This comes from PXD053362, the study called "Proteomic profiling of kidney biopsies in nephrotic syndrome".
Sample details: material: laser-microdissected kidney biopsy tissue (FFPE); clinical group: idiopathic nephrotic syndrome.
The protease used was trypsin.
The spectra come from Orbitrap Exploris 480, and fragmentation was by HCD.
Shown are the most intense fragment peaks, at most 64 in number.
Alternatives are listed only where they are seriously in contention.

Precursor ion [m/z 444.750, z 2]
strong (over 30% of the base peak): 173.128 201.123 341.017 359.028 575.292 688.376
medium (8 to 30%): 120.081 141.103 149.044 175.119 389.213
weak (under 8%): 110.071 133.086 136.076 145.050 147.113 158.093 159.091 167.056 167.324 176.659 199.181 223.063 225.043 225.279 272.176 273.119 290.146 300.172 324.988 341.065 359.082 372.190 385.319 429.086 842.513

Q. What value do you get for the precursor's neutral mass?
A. 887.485 Da, found by subtracting 1.00728 from the m/z and multiplying the difference by 2.

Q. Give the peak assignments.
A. 158.093 y1-17, 159.091 immonium W, 173.128 a2, 175.119 y1, 201.123 b2, 272.176 int(IW-28), 273.119 y2-17, 290.146 y2, 300.172 int(IW), 372.190 y3-17, 389.213 y3, 575.292 y4, 688.376 y5

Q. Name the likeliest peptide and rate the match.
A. SIIWVDR
ID confidence: almost certain
Could also be: nothing close